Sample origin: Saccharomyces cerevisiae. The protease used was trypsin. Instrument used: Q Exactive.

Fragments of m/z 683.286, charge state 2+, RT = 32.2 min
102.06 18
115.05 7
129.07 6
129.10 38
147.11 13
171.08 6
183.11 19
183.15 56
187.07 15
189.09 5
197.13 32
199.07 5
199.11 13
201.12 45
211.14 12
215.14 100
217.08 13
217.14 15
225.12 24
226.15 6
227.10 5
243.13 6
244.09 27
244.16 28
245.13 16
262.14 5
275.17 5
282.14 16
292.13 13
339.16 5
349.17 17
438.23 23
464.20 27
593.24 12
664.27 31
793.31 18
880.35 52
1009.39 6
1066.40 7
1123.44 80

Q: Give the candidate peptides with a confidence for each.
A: EIGGESEAEDSDK
Confidence in the match: 0.99
Competing matches: none

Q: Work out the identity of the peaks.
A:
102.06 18 a1
115.05 7 GG internal
129.07 6 unassigned
129.10 38 y1-H2O
147.11 13 y1
171.08 6 unassigned
183.11 19 unassigned
183.15 56 unassigned
187.07 15 GE internal
189.09 5 ES-CO internal
197.13 32 unassigned
199.07 5 ES-H2O internal
199.11 13 unassigned
201.12 45 unassigned
211.14 12 unassigned
215.14 100 a2
217.08 13 ES internal
217.14 15 unassigned
225.12 24 b2-H2O
226.15 6 unassigned
227.10 5 unassigned
243.13 6 b2
244.09 27 GGE internal
244.16 28 unassigned
245.13 16 unassigned
262.14 5 y2
275.17 5 unassigned
282.14 16 b3-H2O
292.13 13 unassigned
339.16 5 b4-H2O
349.17 17 y3
438.23 23 unassigned
464.20 27 y4
593.24 12 y5
664.27 31 y6
793.31 18 y7
880.35 52 y8
1009.39 6 y9
1066.40 7 y10
1123.44 80 y11

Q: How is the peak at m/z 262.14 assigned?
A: You are looking at y2 at m/z 262.14, which corresponds to the last 2 residues (DK), charge 1+.

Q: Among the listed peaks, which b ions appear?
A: b2.